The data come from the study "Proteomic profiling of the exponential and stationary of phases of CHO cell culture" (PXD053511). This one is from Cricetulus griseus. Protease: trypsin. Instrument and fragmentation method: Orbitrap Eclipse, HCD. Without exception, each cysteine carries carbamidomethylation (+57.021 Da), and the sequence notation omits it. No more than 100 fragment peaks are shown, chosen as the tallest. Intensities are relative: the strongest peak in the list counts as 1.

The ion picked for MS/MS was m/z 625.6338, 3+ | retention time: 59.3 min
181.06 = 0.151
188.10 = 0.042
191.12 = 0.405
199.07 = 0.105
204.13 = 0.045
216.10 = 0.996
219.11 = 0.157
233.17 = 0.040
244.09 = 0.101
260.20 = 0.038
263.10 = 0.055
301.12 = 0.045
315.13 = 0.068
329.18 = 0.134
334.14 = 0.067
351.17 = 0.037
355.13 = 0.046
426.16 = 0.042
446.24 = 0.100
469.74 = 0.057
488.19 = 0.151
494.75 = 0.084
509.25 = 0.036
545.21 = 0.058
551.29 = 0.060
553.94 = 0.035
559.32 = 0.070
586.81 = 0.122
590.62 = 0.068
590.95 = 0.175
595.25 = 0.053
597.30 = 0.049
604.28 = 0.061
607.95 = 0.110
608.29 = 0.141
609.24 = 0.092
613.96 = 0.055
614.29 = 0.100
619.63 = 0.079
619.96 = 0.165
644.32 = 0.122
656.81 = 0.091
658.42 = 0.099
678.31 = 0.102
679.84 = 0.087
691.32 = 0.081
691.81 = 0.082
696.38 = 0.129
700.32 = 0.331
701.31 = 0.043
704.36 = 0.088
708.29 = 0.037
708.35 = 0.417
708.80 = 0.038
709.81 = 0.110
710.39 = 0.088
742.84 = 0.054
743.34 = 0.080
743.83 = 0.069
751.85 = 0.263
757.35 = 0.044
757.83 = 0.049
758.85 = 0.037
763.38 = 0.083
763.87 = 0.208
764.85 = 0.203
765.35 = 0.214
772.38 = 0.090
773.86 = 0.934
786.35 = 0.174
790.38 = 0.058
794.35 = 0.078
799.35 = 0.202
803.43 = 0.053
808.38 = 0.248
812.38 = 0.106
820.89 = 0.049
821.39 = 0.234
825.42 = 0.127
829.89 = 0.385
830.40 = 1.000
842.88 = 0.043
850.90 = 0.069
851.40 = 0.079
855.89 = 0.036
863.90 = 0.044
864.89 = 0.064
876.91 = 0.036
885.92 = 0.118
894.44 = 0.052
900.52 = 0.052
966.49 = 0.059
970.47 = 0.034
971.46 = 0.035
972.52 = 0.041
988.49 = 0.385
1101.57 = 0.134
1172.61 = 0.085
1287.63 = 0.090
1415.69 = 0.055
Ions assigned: 260.20 [y2+]; 658.42 [y6+]; 900.52 [y8+]; 656.81 [y12++]; 700.32 [y13++]; 773.86 [y14++]; 830.40 [y15++]; 553.94 [y15+++]; 894.44 [y16++]; 216.10 [b2+]; 329.18 [b3+]; 691.32 [y13-H2O++]; 691.81 [y13-NH3++]; 764.85 [y14-H2O++]; 765.35 [y14-NH3++]; 821.39 [y15-H2O++]; 885.92 [y16-NH3++]; 199.07 [b2-NH3+]; 188.10 [a2+]; 619.63 [precursor-H2O+++]; 619.96 [precursor-NH3+++]
Call: SQIFSTASDNQPTVTIK and a calcium ion in place of two protons (+37.947 Da), position not fixed by the fragments
Certainty: 90%
Precursor neutral mass: 1873.880 Da